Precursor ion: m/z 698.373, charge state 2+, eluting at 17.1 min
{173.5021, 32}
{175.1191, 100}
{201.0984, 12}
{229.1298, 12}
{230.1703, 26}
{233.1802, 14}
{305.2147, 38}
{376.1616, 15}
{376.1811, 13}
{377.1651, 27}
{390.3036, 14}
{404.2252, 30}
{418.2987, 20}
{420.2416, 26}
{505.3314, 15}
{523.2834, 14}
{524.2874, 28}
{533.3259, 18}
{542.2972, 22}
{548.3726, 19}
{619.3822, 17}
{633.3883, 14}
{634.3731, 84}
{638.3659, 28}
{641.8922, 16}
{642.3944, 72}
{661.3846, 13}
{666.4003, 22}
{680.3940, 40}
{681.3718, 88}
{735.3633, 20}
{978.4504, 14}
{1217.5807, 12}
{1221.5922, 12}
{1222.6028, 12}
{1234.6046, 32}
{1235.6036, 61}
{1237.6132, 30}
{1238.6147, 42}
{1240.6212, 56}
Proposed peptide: (tmtpro)-LNETTETQR
How sure: high, 99%
Close rivals: none in contention
Chemical formula: C51[13C]7H99N15[15N]2O22; Share of listed intensity explained: 22%; Bond coverage: 4 of 8; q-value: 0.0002; Source protein: Somatostatin receptor type 2 (Sstr2, P30680); Position in protein: 350-358
Matched peaks:
{173.5021, 32} [none]
{175.1191, 100} [y1]
{201.0984, 12} [none]
{229.1298, 12} [none]
{230.1703, 26} [none]
{233.1802, 14} [none]
{305.2147, 38} [whole tag]
{376.1616, 15} [none]
{376.1811, 13} [none]
{377.1651, 27} [none]
{390.3036, 14} [a1]
{404.2252, 30} [y3]
{418.2987, 20} [b1]
{420.2416, 26} [none]
{505.3314, 15} [none]
{523.2834, 14} [none]
{524.2874, 28} [none]
{533.3259, 18} [none]
{542.2972, 22} [none]
{548.3726, 19} [none]
{619.3822, 17} [none]
{633.3883, 14} [a3]
{634.3731, 84} [none]
{638.3659, 28} [none]
{641.8922, 16} [none]
{642.3944, 72} [none]
{661.3846, 13} [b3]
{666.4003, 22} [none]
{680.3940, 40} [none]
{681.3718, 88} [none]
{735.3633, 20} [y6]
{978.4504, 14} [y8]
{1217.5807, 12} [none]
{1221.5922, 12} [none]
{1222.6028, 12} [none]
{1234.6046, 32} [none]
{1235.6036, 61} [none]
{1237.6132, 30} [none]
{1238.6147, 42} [none]
{1240.6212, 56} [none]

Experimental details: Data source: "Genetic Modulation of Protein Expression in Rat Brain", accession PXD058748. The sample derives from Rattus norvegicus. Proteolysis: trypsin. Data were collected with HCD fragmentation on Orbitrap Fusion.